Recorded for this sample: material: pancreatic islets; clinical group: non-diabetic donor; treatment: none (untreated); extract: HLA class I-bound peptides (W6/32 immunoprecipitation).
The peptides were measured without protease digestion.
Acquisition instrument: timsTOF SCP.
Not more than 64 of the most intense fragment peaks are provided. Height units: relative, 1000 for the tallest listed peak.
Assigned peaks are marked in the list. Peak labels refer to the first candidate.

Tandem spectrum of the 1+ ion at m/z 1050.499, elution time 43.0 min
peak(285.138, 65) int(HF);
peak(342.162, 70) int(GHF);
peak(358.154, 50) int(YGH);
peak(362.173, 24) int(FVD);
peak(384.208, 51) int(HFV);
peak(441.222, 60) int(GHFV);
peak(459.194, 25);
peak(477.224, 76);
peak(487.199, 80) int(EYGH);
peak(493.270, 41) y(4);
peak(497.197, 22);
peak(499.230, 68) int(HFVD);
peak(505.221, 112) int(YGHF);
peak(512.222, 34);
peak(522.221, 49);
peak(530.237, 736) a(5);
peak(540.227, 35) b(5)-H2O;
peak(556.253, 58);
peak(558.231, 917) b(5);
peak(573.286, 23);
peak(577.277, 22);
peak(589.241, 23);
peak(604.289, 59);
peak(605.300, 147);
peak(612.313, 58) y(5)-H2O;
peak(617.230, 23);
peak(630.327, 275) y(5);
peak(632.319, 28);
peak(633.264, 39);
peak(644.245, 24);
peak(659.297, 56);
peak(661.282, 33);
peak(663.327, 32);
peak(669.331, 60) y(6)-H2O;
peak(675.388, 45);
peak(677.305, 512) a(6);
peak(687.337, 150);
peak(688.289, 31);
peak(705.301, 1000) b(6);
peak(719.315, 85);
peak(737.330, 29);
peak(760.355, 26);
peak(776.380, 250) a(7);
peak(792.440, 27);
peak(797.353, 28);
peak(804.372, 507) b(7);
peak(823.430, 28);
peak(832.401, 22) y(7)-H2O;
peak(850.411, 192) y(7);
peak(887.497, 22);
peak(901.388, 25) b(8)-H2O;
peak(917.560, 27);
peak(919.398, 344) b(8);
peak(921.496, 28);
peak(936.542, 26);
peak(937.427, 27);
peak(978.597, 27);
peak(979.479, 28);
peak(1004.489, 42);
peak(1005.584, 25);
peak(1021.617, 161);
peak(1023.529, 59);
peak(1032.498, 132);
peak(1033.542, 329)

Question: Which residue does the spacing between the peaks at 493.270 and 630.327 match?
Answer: A residue mass of 137.059, that of histidine (H), matches the observed gap of 137.057.

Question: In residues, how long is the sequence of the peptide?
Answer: 9 residues.

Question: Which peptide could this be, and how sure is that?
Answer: AEYGHFVDI (0.99)

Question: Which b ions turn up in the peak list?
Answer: b5, b6, b7 and b8.

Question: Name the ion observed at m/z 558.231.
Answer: m/z 558.231 is due to b(5), that is, the first 5 residues (AEYGH), charge 1+.

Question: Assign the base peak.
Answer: Ion: b(6). m/z: 705.301. Corresponds to the first 6 residues (AEYGHF), charge 1+.